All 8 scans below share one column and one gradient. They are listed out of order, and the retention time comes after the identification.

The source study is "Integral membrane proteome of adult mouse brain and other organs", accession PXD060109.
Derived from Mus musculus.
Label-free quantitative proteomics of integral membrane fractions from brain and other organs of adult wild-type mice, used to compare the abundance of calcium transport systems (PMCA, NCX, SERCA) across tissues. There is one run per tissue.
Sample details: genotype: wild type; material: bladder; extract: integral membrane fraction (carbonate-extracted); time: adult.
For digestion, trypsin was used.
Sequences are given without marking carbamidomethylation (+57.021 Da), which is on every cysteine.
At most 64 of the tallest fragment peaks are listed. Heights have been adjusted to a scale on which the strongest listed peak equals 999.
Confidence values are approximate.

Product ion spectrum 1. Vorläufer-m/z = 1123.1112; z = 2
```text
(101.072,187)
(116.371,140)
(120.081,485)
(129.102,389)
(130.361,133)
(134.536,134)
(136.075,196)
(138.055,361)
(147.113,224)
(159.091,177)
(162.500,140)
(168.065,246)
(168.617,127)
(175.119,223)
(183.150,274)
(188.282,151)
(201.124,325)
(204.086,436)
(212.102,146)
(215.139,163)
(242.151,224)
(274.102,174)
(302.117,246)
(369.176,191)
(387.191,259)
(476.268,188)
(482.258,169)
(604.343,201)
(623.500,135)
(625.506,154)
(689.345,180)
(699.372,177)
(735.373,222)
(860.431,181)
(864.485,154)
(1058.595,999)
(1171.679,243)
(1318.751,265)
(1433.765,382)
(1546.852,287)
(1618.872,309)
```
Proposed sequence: GDTLLQALDFLPLLMQTVEK
Estimated probability: 0.99
Next best: none in contention
Peak annotations: 101.072 (Imm-Q) | 120.081 (Imm-F) | 129.102 (y1-H2O) | 147.113 (y1) | 201.124 (internal TV) | 215.139 (internal TL) | 242.151 (internal LQ) | 274.102 (b3) | 369.176 (b4-H2O) | 387.191 (b4) | 476.268 (y4) | 482.258 (b5-H2O) | 699.372 (b7) | 735.373 (y6) | 864.485 (y15-H2O(2+)) | 1058.595 (y9) | 1171.679 (y10) | 1318.751 (y11) | 1433.765 (y12) | 1546.852 (y13)
Recorded at 151.2 min

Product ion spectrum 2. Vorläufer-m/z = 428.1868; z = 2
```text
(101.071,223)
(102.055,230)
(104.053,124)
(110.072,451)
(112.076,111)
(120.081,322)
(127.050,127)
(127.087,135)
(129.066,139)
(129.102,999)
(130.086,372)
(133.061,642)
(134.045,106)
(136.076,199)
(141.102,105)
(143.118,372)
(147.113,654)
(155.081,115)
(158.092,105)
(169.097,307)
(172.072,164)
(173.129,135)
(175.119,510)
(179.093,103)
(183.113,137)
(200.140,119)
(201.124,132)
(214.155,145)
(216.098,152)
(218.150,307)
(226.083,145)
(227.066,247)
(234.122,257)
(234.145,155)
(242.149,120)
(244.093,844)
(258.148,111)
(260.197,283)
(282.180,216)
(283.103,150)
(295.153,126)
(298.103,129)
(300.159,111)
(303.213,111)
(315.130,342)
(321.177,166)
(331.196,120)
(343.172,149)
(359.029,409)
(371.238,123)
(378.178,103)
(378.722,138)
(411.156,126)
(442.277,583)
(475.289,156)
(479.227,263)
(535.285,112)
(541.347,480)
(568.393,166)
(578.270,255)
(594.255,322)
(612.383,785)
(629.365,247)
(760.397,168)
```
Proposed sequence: NFDTCAK
Estimated probability: 0.98
Next best: none in contention
Peak annotations: 120.081 (Imm-F) | 129.102 (y1-H2O) | 130.086 (y1-NH3) | 147.113 (y1) | 200.140 (y2-H2O) | 201.124 (y2-NH3) | 218.150 (y2) | 234.122 (a2) | 378.178 (y3) | 479.227 (y4) | 594.255 (y5)
Recorded at 28.3 min

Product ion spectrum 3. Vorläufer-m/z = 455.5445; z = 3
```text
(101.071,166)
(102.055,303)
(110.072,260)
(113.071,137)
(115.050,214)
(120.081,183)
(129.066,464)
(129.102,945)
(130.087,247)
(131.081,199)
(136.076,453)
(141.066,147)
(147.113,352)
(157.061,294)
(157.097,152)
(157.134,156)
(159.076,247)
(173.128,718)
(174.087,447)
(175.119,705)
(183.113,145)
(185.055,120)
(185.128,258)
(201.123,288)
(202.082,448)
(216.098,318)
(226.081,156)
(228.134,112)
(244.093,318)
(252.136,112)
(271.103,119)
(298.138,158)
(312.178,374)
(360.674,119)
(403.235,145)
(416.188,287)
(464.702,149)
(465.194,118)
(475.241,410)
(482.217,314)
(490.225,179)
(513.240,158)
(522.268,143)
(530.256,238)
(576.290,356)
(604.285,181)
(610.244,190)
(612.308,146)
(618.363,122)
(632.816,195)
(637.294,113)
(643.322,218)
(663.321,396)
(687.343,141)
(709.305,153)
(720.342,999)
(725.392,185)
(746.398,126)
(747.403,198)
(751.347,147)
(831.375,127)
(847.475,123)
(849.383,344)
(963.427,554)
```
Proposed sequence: NSSINEGSTYHR
Estimated probability: 0.99
Next best: none in contention
Peak annotations: 102.055 (Imm-E) | 110.072 (Imm-H) | 136.076 (Imm-Y) | 173.128 (internal SI-CO) | 174.087 (a2) | 175.119 (y1) | 183.113 (internal SI-H2O) | 185.055 (b2-NH3) | 201.123 (internal SI) | 202.082 (b2) | 216.098 (internal NE-CO) | 226.081 (internal NE-H2O) | 228.134 (internal IN) | 244.093 (internal NE) | 271.103 (b3-H2O) | 312.178 (y2) | 360.674 (y6(2+)) | 416.188 (y7-H2O(2+)) | 475.241 (y3) | 482.217 (y8(2+)) | 576.290 (y4) | 663.321 (y5) | 720.342 (y6) | 831.375 (y7-H2O) | 849.383 (y7) | 963.427 (y8)
Recorded at 30.3 min

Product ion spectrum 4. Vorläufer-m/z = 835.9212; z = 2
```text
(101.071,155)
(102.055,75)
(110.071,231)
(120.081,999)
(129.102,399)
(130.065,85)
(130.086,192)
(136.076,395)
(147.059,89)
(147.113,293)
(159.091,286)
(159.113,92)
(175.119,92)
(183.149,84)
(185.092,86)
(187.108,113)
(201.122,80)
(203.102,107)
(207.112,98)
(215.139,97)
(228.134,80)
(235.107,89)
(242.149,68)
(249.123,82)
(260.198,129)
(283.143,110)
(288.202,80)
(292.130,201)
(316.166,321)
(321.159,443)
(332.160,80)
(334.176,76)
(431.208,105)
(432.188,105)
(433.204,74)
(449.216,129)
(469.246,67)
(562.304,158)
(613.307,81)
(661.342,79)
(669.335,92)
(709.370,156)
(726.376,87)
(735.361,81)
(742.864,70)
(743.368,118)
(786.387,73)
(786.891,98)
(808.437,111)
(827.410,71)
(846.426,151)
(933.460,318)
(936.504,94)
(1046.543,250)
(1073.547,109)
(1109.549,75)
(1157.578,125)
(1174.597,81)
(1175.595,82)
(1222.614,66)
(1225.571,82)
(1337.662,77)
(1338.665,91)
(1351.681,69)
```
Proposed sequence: TTFTFHQFSQWLK
Estimated probability: 0.99
Next best: none in contention
Peak annotations: 101.071 (Imm-Q) | 110.071 (Imm-H) | 120.081 (Imm-F) | 129.102 (y1-H2O) | 130.086 (y1-NH3) | 147.113 (y1) | 159.091 (Imm-W) | 185.092 (b2-H2O) | 203.102 (b2) | 260.198 (y2) | 332.160 (b3-H2O) | 433.204 (b4-H2O) | 661.342 (y10(2+)) | 808.437 (y6) | 827.410 (parent-NH3(2+)) | 936.504 (y7) | 1073.547 (y8) | 1225.571 (b10)
Recorded at 121.9 min

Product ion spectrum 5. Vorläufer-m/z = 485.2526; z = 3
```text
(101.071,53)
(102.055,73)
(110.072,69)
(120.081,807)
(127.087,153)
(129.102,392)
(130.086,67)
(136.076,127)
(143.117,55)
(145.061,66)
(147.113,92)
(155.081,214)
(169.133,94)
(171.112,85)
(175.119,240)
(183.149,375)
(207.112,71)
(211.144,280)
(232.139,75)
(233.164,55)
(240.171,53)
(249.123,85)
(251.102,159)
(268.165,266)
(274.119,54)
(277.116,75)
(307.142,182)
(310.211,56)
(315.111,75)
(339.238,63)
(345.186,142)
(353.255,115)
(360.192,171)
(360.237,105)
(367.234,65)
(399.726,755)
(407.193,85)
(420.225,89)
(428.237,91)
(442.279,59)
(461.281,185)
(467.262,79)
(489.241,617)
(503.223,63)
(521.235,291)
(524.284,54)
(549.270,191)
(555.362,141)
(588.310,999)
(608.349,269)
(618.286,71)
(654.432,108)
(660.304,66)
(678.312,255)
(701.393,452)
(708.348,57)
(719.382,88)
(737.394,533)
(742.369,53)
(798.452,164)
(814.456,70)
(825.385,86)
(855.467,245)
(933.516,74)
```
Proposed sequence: DYKNPVEFTGKR
Estimated probability: 0.99
Next best: none in contention
Peak annotations: 102.055 (Imm-E) | 120.081 (Imm-F) | 136.076 (Imm-Y) | 175.119 (y1) | 251.102 (a2) | 360.192 (y6-H2O(2+)) | 360.237 (y3) | 407.193 (b3) | 461.281 (y4) | 467.262 (y8(2+)) | 503.223 (b4-H2O) | 521.235 (b4) | 524.284 (y9(2+)) | 608.349 (y5) | 618.286 (b5) | 719.382 (y6-H2O) | 737.394 (y6) | 933.516 (y8)
Recorded at 56.9 min

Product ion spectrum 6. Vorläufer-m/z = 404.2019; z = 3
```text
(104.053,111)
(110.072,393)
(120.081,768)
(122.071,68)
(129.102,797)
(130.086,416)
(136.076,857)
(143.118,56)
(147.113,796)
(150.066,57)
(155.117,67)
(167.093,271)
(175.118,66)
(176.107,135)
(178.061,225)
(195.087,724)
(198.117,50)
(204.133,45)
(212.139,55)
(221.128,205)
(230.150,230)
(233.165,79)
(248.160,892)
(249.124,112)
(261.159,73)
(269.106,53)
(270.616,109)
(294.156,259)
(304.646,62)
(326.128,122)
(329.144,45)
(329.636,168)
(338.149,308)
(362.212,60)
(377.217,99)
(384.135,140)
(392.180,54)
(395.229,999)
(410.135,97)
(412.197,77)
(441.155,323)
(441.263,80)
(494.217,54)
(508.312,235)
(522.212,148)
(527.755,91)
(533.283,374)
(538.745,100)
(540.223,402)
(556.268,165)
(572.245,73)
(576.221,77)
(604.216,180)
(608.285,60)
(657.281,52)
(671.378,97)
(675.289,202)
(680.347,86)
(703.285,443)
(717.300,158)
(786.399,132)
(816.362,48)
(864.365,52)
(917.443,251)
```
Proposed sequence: VGHMDYLFTK
Estimated probability: 0.99
Next best: none in contention
Peak annotations: 104.053 (Imm-M) | 110.072 (Imm-H) | 120.081 (Imm-F) | 129.102 (a2) | 130.086 (y1-NH3) | 136.076 (Imm-Y) | 147.113 (y1) | 167.093 (internal GH-CO) | 195.087 (internal GH) | 198.117 (y3(2+)) | 221.128 (internal FT-CO) | 230.150 (y2-H2O) | 233.165 (internal LF-CO) | 248.160 (y2) | 249.124 (internal FT) | 261.159 (internal LF) | 269.106 (internal HM) | 270.616 (b5(2+)) | 294.156 (b3) | 326.128 (internal GHM) | 377.217 (y3-H2O) | 384.135 (internal HMD) | 392.180 (internal DYL) | 395.229 (y3) | 410.135 (internal MDY) | 441.155 (internal GHMD) | 508.312 (y4) | 522.212 (b5-H2O) | 527.755 (y8(2+)) | 540.223 (b5) | 556.268 (y9(2+)) | 671.378 (y5) | 675.289 (a6) | 703.285 (b6) | 786.399 (y6) | 816.362 (b7) | 917.443 (y7)
Recorded at 78.8 min

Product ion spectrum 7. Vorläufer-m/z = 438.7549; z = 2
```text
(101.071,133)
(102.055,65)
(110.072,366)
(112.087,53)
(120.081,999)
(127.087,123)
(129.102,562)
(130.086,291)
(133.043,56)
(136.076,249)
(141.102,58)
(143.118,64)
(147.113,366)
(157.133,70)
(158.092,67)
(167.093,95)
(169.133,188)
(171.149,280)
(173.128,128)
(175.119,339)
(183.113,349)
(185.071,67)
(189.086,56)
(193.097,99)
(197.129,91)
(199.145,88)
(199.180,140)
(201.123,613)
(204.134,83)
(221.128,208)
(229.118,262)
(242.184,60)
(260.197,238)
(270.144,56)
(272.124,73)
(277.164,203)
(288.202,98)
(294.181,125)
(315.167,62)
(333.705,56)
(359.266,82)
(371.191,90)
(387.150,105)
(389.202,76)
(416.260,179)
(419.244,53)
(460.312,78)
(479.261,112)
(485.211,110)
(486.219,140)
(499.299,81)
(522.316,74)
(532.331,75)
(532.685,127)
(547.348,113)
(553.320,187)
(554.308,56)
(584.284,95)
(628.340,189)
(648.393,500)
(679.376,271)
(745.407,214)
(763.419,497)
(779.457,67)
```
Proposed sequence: LDTSTVLK
Estimated probability: 0.99
Next best: none in contention
Peak annotations: 129.102 (y1-H2O) | 130.086 (y1-NH3) | 147.113 (y1) | 201.123 (a2) | 229.118 (b2) | 242.184 (y2-H2O) | 260.197 (y2) | 359.266 (y3) | 389.202 (internal TSTV) | 460.312 (y4) | 547.348 (y5) | 648.393 (y6) | 745.407 (y7-H2O) | 763.419 (y7)
Recorded at 59.1 min

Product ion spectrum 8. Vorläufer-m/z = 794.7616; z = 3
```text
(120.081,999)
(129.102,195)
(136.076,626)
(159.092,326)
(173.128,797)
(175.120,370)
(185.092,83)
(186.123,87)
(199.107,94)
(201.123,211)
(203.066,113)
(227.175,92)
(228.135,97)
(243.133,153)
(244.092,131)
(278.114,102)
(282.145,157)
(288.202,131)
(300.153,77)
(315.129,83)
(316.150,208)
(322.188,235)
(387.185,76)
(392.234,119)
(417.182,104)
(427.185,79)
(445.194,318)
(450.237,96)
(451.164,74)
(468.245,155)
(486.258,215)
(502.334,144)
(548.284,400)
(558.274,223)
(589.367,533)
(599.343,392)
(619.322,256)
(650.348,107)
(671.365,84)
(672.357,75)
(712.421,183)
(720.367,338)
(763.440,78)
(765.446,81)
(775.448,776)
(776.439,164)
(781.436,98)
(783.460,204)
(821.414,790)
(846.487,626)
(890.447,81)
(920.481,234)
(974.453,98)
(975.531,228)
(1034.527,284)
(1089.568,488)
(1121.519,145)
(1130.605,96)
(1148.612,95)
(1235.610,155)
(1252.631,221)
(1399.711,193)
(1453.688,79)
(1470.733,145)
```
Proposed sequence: SLPTTSVIIAFYNEAWSTLLR
Estimated probability: 0.98
Next best: none in contention
Peak annotations: 120.081 (Imm-F) | 136.076 (Imm-Y) | 159.092 (Imm-W) | 173.128 (a2) | 175.120 (y1) | 199.107 (internal PT) | 201.123 (b2) | 227.175 (internal II) | 244.092 (internal NE) | 278.114 (internal YN) | 282.145 (internal PTT-H2O) | 288.202 (y2) | 300.153 (internal PTT) | 315.129 (internal NEA) | 387.185 (internal PTTS) | 486.258 (internal PTTSV) | 502.334 (y4) | 589.367 (y5) | 599.343 (internal PTTSVI) | 775.448 (y6) | 781.436 (b8-H2O) | 846.487 (y7) | 975.531 (y8) | 1034.527 (y18-NH3(2+)) | 1089.568 (y9) | 1235.610 (y10-NH3) | 1252.631 (y10) | 1399.711 (y11) | 1453.688 (y12-NH3) | 1470.733 (y12)
Recorded at 149.1 min